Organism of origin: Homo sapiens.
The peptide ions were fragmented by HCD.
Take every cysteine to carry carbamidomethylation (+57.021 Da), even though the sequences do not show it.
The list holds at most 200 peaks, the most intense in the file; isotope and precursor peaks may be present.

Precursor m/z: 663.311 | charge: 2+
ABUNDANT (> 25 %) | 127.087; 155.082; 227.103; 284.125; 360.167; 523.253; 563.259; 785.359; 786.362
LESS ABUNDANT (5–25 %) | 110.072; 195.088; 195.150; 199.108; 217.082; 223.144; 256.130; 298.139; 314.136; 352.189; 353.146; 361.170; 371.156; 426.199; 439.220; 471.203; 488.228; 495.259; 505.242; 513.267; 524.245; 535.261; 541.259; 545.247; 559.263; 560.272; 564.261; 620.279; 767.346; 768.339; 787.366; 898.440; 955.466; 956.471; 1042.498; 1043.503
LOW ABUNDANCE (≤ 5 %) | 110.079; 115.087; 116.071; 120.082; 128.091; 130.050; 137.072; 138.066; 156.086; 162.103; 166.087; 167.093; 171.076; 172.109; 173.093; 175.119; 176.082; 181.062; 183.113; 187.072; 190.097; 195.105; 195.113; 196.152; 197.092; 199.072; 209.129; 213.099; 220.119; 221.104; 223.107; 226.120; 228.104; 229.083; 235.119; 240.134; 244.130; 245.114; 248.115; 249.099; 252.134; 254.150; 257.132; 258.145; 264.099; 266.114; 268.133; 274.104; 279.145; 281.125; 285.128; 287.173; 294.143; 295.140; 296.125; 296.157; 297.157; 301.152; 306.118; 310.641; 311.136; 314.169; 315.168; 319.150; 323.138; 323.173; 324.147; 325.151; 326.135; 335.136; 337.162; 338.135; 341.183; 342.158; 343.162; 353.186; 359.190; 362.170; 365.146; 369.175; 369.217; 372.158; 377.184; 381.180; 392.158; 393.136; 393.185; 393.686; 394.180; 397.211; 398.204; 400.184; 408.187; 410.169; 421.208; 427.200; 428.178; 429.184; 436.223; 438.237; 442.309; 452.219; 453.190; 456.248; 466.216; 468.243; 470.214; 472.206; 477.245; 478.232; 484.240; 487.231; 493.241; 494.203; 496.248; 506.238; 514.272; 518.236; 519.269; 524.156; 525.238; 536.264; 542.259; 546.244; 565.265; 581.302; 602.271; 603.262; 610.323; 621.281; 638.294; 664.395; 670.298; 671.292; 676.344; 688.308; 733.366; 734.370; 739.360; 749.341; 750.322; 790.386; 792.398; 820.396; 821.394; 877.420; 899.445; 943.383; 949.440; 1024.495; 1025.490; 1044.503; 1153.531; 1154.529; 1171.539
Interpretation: GPESGLPEAQHGF
Match confidence: 99%
Mods: none
Backbone bonds with an ion: 11 of 12
Protein: KICSTOR complex protein kaptin (KPTN, Q9Y664)
Residues: 342-354
Organism: Homo sapiens
Observed mass: 1324.607 Da
Stretches of unproven order: G1-P2
Marked peaks: 110.072: imm(H), 120.082: imm(F), 127.087: a2, 128.091: a2 isotope, 137.072: b2-H2O, 155.082: b2, 156.086: b2 isotope, 166.087: y1, 167.093: internal HG-CO, 195.088: internal HG, 199.072: internal ES-H2O, 199.108: internal PE-CO, 217.082: internal ES, 223.107: y2, 227.103: internal PE, 228.104: internal PE isotope, 240.134: internal SGL-H2O, 256.130: a3, 257.132: a3 isotope, 258.145: internal SGL, 266.114: b3-H2O, 274.104: internal ESG, 284.125: b3, 285.128: b3 isotope, 296.125: internal PES-H2O, 298.139: internal PEA, 314.136: internal PES, 337.162: internal AQH, 342.158: y3-H2O, 343.162: a4, 353.146: b4-H2O, 360.167: y3, 361.170: y3 isotope, 362.170: y3 2nd isotope, 371.156: b4, 372.158: b4 isotope, 393.185: y7²⁺, 393.686: y7²⁺ isotope, 397.211: internal GLPE, 400.184: a5, 410.169: b5-H2O, 426.199: internal PEAQ, 427.200: internal PEAQ isotope, 428.178: b5, 429.184: b5 isotope, 470.214: y4-H2O, 471.203: y4-NH3, 472.206: y4-NH3 isotope, 478.232: y9²⁺, 484.240: internal PESGL, 488.228: y4, 513.267: a6, 514.272: a6 isotope, 523.253: b6-H2O, 541.259: b6, 542.259: b6 isotope, 559.263: y5, 560.272: y5 isotope, 563.259: internal PEAQH, 564.261: internal PEAQH isotope, 565.265: internal PEAQH 2nd isotope, 620.279: internal PEAQHG, 621.281: internal PEAQHG isotope, 670.298: y6-H2O, 688.308: y6, 749.341: b8-H2O, 768.339: y7-NH3, 785.359: y7, 786.362: y7 isotope, 787.366: y7 2nd isotope, 898.440: y8, 899.445: y8 isotope, 955.466: y9, 956.471: y9 isotope, 1024.495: y10-H2O, 1025.490: y10-H2O isotope, 1042.498: y10, 1043.503: y10 isotope, 1044.503: y10 2nd isotope, 1153.531: y11-H2O, 1154.529: y11-H2O isotope, 1171.539: y11